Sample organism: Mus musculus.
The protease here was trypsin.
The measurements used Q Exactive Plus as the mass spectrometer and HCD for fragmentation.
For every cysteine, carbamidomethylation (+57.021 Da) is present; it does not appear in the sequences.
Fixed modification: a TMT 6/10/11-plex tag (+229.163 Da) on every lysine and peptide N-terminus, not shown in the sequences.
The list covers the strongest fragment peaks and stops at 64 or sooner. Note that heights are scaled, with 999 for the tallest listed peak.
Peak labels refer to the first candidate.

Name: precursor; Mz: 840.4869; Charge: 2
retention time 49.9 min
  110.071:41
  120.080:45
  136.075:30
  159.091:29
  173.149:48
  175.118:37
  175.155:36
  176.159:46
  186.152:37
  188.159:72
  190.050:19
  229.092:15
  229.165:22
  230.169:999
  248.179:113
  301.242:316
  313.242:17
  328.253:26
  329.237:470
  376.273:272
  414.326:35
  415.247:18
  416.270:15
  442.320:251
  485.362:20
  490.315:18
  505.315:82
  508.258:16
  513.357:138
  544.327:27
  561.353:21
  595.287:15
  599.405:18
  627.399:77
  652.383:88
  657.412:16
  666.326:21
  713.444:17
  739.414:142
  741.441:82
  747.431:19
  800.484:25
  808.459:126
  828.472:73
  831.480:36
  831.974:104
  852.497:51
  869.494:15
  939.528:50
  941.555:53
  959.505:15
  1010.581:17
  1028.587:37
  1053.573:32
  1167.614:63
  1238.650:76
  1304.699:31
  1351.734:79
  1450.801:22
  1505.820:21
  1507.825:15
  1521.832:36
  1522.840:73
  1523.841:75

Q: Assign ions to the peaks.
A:
376.273 y1
505.315 y2
652.383 y3
739.414 y4
852.497 y5
939.528 y6
1053.573 y7
1167.614 y8
1238.650 y9
1351.734 y10
329.237 b1
442.320 b2
513.357 b3
627.399 b4
741.441 b5
828.472 b6
941.555 b7
1028.587 b8
1304.699 b10
1010.581 b8-H2O
301.242 a1
414.326 a2
485.362 a3
599.405 a4
713.444 a5
831.480 precursor-H2O^2+
831.974 precursor-NH3^2+
229.092 int NN
120.080 Imm-F
230.169 tag ion

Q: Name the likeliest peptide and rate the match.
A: VLANNSLSFEK
Probability: 99%